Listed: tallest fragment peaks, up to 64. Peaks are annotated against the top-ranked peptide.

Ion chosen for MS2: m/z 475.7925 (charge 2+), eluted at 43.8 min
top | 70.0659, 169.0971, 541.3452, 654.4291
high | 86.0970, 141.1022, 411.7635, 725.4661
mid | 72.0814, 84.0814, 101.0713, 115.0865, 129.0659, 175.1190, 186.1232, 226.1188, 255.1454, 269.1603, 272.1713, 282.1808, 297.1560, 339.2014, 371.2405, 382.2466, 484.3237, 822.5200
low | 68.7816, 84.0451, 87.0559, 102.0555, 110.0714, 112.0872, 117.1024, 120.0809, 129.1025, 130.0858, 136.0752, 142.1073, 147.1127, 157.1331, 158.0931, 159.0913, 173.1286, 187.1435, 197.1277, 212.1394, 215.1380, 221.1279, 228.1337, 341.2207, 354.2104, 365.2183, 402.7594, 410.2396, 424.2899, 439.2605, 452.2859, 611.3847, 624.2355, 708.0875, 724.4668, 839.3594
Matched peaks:
y5	541.3452
imm P	70.0659
internal AP	169.0971
y6	654.4291
internal AP-CO	141.1022
y7	725.4661
imm L/I	86.0970
y8(2+)	411.7635
y2-NH3	255.1454
y2	272.1713
b4	297.1560
internal PAL	282.1808
y3	371.2405
b3	226.1188
a2	101.0713
y4	484.3237
imm V	72.0814
y1	175.1190
internal PALG	339.2014
b2	129.0659
y8	822.5200
a5	382.2466
a4	269.1603
b5	410.2396
y3-NH3	354.2104
imm R-NH3	112.0872
internal AP-CO+i	142.1073
internal PALGI	452.2859
internal VP	197.1277
y1-NH3	158.0931
Top candidate: GAPALGIVPR (high)
Theoretical neutral mass: 949.5709 Da; Explained intensity: 89%; Bond coverage: 8 of 9; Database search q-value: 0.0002; Residues whose order the peaks leave open: G1-A2

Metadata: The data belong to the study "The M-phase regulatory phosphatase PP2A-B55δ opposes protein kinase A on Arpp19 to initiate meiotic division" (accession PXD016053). The sample comes from Xenopus laevis. Proteolysis was carried out with trypsin. Instrument = Q Exactive Plus.